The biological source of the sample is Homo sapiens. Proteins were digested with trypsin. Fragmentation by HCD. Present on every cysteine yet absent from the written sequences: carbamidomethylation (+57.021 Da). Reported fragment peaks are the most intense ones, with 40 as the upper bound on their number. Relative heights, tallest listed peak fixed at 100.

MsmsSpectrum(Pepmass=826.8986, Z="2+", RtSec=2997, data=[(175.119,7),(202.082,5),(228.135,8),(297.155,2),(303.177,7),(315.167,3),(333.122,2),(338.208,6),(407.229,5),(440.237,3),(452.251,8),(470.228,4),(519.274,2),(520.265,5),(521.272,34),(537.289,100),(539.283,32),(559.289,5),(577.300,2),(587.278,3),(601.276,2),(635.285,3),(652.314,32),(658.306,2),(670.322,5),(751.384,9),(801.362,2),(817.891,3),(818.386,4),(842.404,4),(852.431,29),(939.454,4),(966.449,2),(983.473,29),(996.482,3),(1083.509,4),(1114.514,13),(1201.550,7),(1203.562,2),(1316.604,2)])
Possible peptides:
1. (-17.03)-QLLNSMMTVDPHQR [very strong]
PTMs: cyclisation to pyroglutamate on the N-terminus; Theoretical neutral mass: 1651.7810 Da; Bonds covered: 11 of 13; Source protein: Serine/threonine-protein kinase 16 (STK16, O75716); Neutral mass: 1651.783 Da; Order not shown by the fragments: Q1-L3
Fragment annotation:
175.12,y1
202.08,internal-NS
228.14,internal-LN
297.16,internal-LNS-H2O
303.18,y2
315.17,internal-LNS
333.12,internal-NSM
338.21,b3
440.24,y3
452.25,b4
520.27,y4-NH3
521.27,b5-H2O
537.29,y4
539.28,b5
601.28,y10(2+)
635.29,y5-NH3
652.31,y5
670.32,b6
751.38,y6
801.36,b7
817.89,prec-H2O(2+)
818.39,prec-NH3(2+)
852.43,y7
966.45,y8-NH3
983.47,y8
1114.51,y9
1201.55,y10